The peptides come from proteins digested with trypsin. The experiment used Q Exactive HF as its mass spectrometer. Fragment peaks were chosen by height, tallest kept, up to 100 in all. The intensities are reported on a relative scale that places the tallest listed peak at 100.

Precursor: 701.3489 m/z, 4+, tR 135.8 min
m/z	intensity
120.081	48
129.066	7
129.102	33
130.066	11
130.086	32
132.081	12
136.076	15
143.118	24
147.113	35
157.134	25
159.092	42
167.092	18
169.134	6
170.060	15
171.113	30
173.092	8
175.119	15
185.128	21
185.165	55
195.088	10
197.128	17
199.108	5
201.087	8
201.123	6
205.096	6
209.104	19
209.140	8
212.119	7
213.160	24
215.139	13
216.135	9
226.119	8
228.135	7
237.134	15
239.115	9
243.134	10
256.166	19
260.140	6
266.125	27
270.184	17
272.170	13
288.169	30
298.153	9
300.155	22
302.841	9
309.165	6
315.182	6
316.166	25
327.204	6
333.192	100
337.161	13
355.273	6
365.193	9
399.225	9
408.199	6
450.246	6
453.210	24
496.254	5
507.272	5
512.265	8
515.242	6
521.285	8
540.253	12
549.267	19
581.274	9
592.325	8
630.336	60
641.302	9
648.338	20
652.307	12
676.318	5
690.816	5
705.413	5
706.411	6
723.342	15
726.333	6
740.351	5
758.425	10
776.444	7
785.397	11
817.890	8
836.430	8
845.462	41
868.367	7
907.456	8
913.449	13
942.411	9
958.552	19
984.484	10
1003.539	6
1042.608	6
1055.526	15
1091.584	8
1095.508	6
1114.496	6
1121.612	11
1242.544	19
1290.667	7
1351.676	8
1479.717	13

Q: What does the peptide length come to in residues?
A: Peptide length = 27 residues.

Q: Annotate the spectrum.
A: 147.113 y_1 +K, 333.192 y_2 +W, 549.267 y_4 +TD, 648.338 y_5 +V, 785.397 y_6 +H, 913.449 y_8 +GA, 984.484 y_9 +A, 1055.526 y_10 +A, 205.096 b_2 +FG, 540.253 b_5 +PTH, 641.302 b_6 +T, 942.411 b_8 +WD, 1114.496 b_10 +TA, 1242.544 b_12 +AG, 817.890 b_16(2+), 129.102 y_1-H2O, 130.086 y_1-NH3, 315.182 y_2-H2O, 316.166 y_2-NH3, 836.430 y_17-NH3(2+), 256.166 int(AIA), 266.125 int(AGH), 327.204 int(AIAA), 337.161 int(AAGH), 365.193 int(GAHV), 453.210 int(HVTD), 120.081 imm(F), 159.092 imm(W)

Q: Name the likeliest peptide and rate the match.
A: FGPTHTWDTAAGHAIAIAAGAHVTDWK
Reliability: confident
Probable co-eluting peptide: IVGLEIGADDYISKPFNPR/3 at m/z 702.04, with 175.119 y_1, 213.160 b_2, 272.170 y_2, 630.336 y_5, 758.425 y_6, 845.462 y_7, 958.552 y_8, 1121.612 y_9, 1479.717 y_13